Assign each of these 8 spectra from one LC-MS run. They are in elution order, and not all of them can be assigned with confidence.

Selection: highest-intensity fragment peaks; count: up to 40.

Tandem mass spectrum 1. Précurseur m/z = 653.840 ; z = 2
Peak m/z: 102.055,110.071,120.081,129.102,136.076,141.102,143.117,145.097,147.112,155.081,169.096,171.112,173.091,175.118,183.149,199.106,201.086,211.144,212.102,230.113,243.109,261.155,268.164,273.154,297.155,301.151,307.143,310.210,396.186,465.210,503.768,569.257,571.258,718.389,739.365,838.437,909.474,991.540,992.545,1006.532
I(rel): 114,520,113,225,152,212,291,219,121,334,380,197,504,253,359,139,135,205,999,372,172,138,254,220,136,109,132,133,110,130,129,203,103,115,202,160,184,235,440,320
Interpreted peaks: 147.11 y1+ | 261.16 y2+ | 739.37 y5+ | 838.44 y6+ | 909.47 y7+ | 1006.53 y8+ | 503.77 y8++ | 173.09 b2+ | 230.11 b3+ | 301.15 b4+ | 129.10 y1-H2O+ | 155.08 b2-H2O+ | 212.10 b3-H2O+ | 145.10 a2+ | 273.15 a4+ | 141.10 AP-CO internal | 143.12 AV-CO internal | 169.10 AP internal | 171.11 AV internal | 268.16 PAV internal | 297.16 GAPA internal | 465.21 VFW(+31.99) internal | 120.08 imm. F
First choice: ATGAPAVFW(+31.99)LNK - 85%
Modified residues: dioxidation on W9
Calculated monoisotopic mass: 1305.6717 Da
Intensity explained: 63%
Cleavages seen: 8 of 11

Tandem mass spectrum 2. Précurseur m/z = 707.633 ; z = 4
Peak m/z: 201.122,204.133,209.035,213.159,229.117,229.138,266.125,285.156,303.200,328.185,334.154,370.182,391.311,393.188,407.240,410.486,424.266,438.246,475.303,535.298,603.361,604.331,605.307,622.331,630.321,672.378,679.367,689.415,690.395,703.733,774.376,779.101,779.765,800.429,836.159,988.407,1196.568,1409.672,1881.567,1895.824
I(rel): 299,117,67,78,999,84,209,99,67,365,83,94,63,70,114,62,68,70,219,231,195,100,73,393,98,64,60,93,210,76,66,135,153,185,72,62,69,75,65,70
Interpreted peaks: 204.13 y2+ | 303.20 y3+ | 800.43 y22+++ | 229.12 b2+ | 328.19 b3+ | 201.12 a2+
First choice: VEVVPEGHM(+15.99)LLIHNIDRPGVIGMVGK isolated at M+2 - 30% or VEVVPEGHMLLIHNIDRPGVIGM(+15.99)VGK isolated at M+2 - 25%
The peaks do not settle the modification site.

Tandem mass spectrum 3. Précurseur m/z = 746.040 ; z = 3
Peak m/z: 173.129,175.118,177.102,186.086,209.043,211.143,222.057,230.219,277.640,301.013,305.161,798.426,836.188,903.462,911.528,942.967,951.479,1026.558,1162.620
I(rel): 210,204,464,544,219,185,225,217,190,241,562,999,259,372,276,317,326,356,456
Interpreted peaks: 175.12 y1+ | 798.43 y7+ | 1162.62 y10+ | 951.48 y18++ | 186.09 b3+ | 942.97 y18-NH3++ | 211.14 LP internal
First choice: GAGFPGEGTNLAHNLPLMANPR isolated at M+2 - 90%
Modified residues: none
Calculated monoisotopic mass: 2233.1062 Da
Intensity explained: 46%
Cleavages seen: 5 of 21

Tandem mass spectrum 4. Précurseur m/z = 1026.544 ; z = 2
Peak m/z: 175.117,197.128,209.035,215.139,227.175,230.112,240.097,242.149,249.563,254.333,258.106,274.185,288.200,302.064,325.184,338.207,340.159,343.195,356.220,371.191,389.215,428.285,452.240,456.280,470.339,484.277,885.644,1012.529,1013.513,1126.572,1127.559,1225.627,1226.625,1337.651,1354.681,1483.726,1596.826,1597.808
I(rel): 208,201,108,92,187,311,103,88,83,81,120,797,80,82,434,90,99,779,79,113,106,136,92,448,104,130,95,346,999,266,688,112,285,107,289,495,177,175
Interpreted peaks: 175.12 y1+ | 274.19 y2+ | 389.22 y3+ | 1013.51 y9+ | 1127.56 y10+ | 1226.63 y11+ | 1354.68 y12+ | 1483.73 y13+ | 1596.83 y14+ | 215.14 b2+ | 343.20 b3+ | 456.28 b4+ | 1337.65 y12-NH3+ | 197.13 b2-H2O+ | 325.18 b3-H2O+ | 428.29 a4+ | 227.18 LI internal | 230.11 TQ internal | 240.10 EQ-H2O internal | 242.15 QL internal | 258.11 EQ internal | 338.21 LIE-H2O internal | 340.16 PGGQ internal | 356.22 LIE internal | 371.19 IEQ internal | 484.28 QLIE internal
First choice: ITQLIEQVNPGGQVWN(+0.98)VR - 98%
Modified residues: deamidation on N16
Calculated monoisotopic mass: 2051.0800 Da
Intensity explained: 82%
Cleavages seen: 11 of 17

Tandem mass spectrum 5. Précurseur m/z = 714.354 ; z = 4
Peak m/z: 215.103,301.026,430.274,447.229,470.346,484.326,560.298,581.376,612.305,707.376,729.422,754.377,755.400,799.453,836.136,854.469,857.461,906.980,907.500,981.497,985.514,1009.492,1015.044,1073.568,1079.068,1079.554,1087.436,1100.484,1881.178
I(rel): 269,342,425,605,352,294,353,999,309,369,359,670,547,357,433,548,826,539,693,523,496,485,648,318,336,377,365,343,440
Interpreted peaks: 430.27 y4+ | 729.42 y7+ | 857.46 y16++ | 906.98 y17++ | 1079.07 y20++ | 215.10 b2+
First choice: DVFGFMESQVSAERPHAHVIADIAAR isolated at M+1 - 55% or DVFGFMESQ(+0.98)VSAERPHAHVIADIAAR - 5%
Either deamidation, or the instrument picked a heavier isotope.

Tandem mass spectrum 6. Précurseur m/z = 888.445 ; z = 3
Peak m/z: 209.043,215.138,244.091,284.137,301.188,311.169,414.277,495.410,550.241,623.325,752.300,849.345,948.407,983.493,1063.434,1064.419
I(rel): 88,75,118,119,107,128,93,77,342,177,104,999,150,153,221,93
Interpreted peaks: 550.24 y5+ | 752.30 y7+ | 849.35 y8+ | 948.41 y9+ | 1063.43 y10+ | 311.17 b4-H2O+ | 215.14 TL internal | 244.09 QD internal | 284.14 PW internal
First choice: GLGTLGAYKPWLTIQDVPSDGC(+57.02)ASR isolated at M+1 - 60%

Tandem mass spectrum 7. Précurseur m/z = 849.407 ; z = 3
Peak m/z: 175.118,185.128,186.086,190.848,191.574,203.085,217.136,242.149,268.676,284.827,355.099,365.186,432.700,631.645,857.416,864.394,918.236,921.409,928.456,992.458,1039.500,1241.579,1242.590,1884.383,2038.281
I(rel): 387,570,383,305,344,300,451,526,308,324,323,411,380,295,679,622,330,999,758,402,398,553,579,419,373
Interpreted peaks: 365.19 y3+ | 864.39 y7+ | 432.70 y7++ | 921.41 y8+ | 992.46 y9+ | 1039.50 b9+ | 1241.58 b11+ | 857.42 y8-CH4SO+ | 928.46 y9-CH4SO+ | 242.15 IAG internal | 1242.59 b11+ 13C
First choice: VFKIDDYSAMAIAGAAGPC(+57.02)IEM(+15.99)AK isolated at M+1 - 90%
Modified residues: carbamidomethylation on C19 and oxidation on M22
Calculated monoisotopic mass: 2544.2063 Da
Intensity explained: 55%
Cleavages seen: 6 of 23

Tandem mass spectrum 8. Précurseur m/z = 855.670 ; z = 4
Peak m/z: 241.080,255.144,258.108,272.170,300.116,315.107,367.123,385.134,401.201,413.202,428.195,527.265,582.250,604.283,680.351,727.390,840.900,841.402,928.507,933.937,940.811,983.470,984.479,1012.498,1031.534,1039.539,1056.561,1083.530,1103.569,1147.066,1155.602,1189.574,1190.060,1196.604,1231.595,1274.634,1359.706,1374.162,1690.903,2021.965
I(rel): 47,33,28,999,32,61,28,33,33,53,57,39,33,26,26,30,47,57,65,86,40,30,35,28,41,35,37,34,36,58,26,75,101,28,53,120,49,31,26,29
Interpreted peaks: 272.17 y2+ | 1103.57 y20++ | 1147.07 y21++ | 1196.60 y22++ | 258.11 b2+ | 255.14 y2-NH3+ | 401.20 y6-NH3++ | 241.08 b2-NH3+ | 385.13 b4-NH3+ | 582.25 b6-H2O+ | 428.20 PGC(+57.02)I internal | 527.27 PGC(+57.02)IV internal
First choice: QEGSPTPGC(+57.02)IVSEDAFIKEAAATALGQFRDPR isolated at M+1 - 60%

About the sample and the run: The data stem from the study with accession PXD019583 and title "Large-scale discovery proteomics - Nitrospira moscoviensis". Sample: Nitrospira moscoviensis. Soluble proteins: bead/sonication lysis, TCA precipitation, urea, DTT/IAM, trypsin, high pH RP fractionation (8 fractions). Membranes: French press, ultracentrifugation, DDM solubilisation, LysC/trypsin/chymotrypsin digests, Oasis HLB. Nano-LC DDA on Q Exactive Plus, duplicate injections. Conditions of this sample: run type: fraction series; strain: M-1; genome: NZ_CP011801.1; material: cells; medium: NOB mineral salts medium with nitrite; setting: membrane bioreactor, steady state; extract: soluble protein fraction, high pH reversed-phase fractionated; fraction: high pH fraction 7. Proteins were subjected to digestion with trypsin.